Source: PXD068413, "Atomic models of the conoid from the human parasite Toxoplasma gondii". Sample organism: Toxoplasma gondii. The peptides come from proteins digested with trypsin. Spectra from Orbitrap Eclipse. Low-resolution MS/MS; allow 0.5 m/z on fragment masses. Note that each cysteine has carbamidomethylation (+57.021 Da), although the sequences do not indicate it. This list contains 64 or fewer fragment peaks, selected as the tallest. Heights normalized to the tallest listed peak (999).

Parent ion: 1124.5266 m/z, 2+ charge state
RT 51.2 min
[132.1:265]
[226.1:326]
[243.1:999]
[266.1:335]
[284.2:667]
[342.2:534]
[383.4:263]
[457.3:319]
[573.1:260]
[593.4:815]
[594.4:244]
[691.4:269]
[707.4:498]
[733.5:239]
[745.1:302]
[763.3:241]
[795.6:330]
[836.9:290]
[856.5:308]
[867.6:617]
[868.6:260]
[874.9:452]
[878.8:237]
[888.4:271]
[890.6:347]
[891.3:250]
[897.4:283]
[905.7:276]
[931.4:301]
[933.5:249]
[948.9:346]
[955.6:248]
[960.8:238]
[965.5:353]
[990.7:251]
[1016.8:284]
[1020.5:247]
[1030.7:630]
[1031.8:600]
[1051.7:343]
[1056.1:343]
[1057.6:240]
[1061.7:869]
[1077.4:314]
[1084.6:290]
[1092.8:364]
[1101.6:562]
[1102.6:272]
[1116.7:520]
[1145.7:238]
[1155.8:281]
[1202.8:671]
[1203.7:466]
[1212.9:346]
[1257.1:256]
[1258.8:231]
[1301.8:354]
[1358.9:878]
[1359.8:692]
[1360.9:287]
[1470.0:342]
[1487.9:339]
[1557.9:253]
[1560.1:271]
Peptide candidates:
- NQVDM[+15.9949]SAQGVTAYCNPLVHK - 0.99
Modified residues: oxidation on M5
Monoisotopic mass: 2247.0412 Da
Error: -1.2 ppm
Matched intensity: 48%
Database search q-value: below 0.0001
Protein: Uncharacterized protein (TGME49_212270, S8ETY6)
Position in protein: 323-342
Neutral mass: 2247.039 Da
Order taken from the database: N1-Q2, M5-S6, A7-Q8, P16-L17
Matched peaks: 226.1 [b2-NH3+]; 243.1 [b2+]; 284.2 [y2+]; 342.2 [b3+]; 383.4 [y3+]; 457.3 [b4+]; 593.4 [y5+]; 594.4 [y5+ isotope]; 691.4 [b6+]; 707.4 [y6+]; 867.6 [y7+]; 868.6 [y7+ isotope]; 890.6 [b8+]; 1030.7 [y8+]; 1051.7 [b19++]; 1084.6 [y9-NH3+]; 1101.6 [y9+]; 1102.6 [y9+ isotope]; 1202.8 [y10+]; 1203.7 [y10+ isotope]; 1301.8 [y11+]; 1358.9 [y12+]; 1359.8 [y12+ isotope]; 1557.9 [y14+]